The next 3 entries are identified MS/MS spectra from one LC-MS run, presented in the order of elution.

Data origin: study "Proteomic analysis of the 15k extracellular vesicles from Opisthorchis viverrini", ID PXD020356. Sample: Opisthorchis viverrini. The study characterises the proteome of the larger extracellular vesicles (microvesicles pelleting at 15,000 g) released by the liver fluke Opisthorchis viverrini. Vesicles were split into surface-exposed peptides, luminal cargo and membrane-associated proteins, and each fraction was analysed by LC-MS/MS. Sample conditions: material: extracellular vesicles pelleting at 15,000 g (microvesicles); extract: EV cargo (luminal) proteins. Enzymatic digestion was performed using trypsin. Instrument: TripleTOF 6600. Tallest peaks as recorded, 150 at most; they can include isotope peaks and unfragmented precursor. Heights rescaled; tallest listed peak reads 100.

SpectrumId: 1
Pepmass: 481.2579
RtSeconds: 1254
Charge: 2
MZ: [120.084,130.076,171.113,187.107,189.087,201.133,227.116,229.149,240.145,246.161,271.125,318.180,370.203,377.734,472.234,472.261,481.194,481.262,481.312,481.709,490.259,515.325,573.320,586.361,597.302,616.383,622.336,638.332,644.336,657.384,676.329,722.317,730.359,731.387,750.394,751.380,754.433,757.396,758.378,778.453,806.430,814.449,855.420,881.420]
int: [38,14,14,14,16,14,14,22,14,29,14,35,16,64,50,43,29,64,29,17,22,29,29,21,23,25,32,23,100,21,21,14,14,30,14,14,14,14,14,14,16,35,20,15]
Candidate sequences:
1) FGLATPEAR, strong, 85%
Explained intensity: 34% | Backbone bonds with an ion: 4 of 8 | Measured neutral mass: 960.501 Da
Peak annotations: 644.336 = y6; 481.262 = precursor++; 472.261 = precursor-H2O++; 120.084 = F immonium; 318.180 = b3; 814.449 = y8; 246.161 = y2; 490.259 = b5; 370.203 = y7-H2O++

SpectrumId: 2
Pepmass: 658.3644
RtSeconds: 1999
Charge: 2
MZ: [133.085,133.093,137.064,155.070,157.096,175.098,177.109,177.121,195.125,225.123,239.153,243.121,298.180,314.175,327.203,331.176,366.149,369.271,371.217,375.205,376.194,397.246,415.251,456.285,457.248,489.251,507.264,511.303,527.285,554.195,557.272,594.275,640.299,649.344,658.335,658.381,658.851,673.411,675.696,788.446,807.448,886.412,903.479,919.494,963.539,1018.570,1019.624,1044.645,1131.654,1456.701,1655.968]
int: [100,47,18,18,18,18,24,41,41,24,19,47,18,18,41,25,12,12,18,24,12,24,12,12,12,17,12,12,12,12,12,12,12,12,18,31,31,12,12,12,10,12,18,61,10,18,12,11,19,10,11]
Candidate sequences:
1) SPLVMDVLNISK, strong, 90%
Explained intensity: 17% | Backbone bonds with an ion: 5 of 11 | Measured neutral mass: 1314.714 Da
Peak annotations: 919.494 = y8; 397.246 = b4; 1131.654 = y10; 157.096 = a2; 298.180 = b3; 1018.570 = y9; 673.411 = y6; 788.446 = y7

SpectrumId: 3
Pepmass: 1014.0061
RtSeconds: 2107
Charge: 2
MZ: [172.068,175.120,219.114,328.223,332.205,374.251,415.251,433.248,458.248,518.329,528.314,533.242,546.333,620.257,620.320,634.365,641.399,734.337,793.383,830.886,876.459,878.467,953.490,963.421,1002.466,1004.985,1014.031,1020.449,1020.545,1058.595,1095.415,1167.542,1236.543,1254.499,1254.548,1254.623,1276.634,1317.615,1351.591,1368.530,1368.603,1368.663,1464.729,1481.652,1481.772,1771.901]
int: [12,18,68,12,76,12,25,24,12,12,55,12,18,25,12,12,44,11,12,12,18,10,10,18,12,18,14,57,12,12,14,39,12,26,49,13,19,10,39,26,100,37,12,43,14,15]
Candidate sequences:
1) AFIITINSFGTELSNEDR, very strong, 99%
Explained intensity: 54% | Backbone bonds with an ion: 10 of 17 | Measured neutral mass: 2025.998 Da
Peak annotations: 1368.603 = y12; 219.114 = b2; 1020.449 = y9; 528.314 = b5-H2O; 1254.548 = y11; 641.399 = b6-H2O; 1167.542 = y10; 1351.591 = y12-NH3; 620.257 = y5; 1276.634 = b12-H2O; 175.120 = y1; 546.333 = b5; 963.421 = y8; 1004.985 = precursor-H2O++; 533.242 = y4; 328.223 = int(IIT); 1002.466 = y9-H2O; 1236.543 = y11-H2O